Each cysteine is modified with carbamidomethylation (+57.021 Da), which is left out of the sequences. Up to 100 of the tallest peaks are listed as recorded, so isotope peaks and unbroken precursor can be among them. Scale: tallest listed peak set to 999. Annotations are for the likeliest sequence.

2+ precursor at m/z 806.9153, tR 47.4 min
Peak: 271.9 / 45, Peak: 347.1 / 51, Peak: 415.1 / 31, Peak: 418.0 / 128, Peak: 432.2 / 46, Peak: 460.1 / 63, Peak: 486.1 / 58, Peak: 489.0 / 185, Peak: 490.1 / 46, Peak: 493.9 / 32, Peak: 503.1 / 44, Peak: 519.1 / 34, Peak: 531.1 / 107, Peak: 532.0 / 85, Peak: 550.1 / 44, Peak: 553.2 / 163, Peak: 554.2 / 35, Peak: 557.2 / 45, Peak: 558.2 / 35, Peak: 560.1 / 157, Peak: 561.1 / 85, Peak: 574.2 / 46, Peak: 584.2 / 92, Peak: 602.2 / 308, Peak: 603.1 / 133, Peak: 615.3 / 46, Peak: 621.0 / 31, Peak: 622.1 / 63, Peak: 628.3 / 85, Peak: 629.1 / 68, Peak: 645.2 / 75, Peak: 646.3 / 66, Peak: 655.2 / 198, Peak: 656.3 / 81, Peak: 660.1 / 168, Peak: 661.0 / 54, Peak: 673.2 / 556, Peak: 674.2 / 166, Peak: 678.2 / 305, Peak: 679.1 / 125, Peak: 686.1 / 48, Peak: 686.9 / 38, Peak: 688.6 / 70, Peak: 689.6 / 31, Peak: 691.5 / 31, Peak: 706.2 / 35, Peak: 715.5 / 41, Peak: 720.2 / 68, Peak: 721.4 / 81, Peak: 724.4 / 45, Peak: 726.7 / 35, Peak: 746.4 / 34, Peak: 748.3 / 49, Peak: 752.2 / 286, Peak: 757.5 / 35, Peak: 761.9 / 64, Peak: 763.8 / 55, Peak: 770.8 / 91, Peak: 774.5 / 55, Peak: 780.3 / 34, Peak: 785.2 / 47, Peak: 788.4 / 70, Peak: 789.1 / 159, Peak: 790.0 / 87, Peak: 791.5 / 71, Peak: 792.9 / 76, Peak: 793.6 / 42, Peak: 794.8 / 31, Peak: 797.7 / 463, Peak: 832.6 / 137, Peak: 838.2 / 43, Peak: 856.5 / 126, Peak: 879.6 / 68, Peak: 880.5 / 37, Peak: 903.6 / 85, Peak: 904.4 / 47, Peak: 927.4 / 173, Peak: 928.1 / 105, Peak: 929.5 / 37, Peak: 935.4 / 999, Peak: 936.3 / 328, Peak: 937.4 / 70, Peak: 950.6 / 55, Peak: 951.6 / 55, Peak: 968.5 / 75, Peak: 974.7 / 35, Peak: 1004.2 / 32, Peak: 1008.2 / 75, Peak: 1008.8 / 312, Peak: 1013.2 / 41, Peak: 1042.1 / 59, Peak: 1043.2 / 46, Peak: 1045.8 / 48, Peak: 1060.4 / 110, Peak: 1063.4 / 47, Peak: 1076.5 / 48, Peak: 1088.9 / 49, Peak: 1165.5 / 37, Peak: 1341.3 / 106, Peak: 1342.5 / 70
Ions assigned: y_5 (553.2) | y_9 (935.4) | b_5 (550.1) | b_6 (678.2) | b_10 (1060.4) | b_6-H2O (660.1) | precursor-H2O 2+ (797.7) | y_5 M+1 (554.2) | b_6-H2O M+1 (661.0) | b_6 M+1 (679.1) | y_9 M+1 (936.3)
Ranked matches:
1. VAMM[Oxidation]TQPPSTPALPR - 85%
2. VAM[Oxidation]MTQPPSTPALPR - 10%
PTMs: oxidation on M4; Calculated monoisotopic mass: 1611.8113 Da; Precursor mass error: +3.0 ppm; Share of listed intensity explained: 28%; Neutral mass: 1611.816 Da

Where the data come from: Proteolytic enzyme: trypsin. The spectra were recorded with CID fragmentation. Fragment m/z values are accurate only to about 0.5.